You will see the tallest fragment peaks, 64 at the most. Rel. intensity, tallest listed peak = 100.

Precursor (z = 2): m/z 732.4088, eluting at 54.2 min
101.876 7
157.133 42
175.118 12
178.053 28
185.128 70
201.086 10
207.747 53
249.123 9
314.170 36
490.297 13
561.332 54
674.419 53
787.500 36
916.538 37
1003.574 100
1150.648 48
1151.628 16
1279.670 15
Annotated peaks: 175.12 -> y1 +R, 490.30 -> y4 +TTL, 561.33 -> y5 +A, 674.42 -> y6 +L, 787.50 -> y7 +L, 916.54 -> y8 +E, 1003.57 -> y9 +S, 1150.65 -> y10 +F, 1279.67 -> y11 +E, 185.13 -> b2 +LA, 314.17 -> b3 +E, 157.13 -> a2, 201.09 -> internal AE
Candidates: {"LAEFSELLATTLR": "confident, 99%"}
Modified residues: none; Bonds covered: 9 of 12; Source protein: Cell division initiation protein (RAM_09100, A0A9R0NTF3); Protein positions: 201-213; Organism: Amycolatopsis mediterranei; Observed mass: 1462.803 Da; Order taken from the database: L1-A2, T10-L12

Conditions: The sample was obtained from Amycolatopsis mediterranei S699. Sample details: material: cells. Proteolysis: trypsin. MS used: Q Exactive.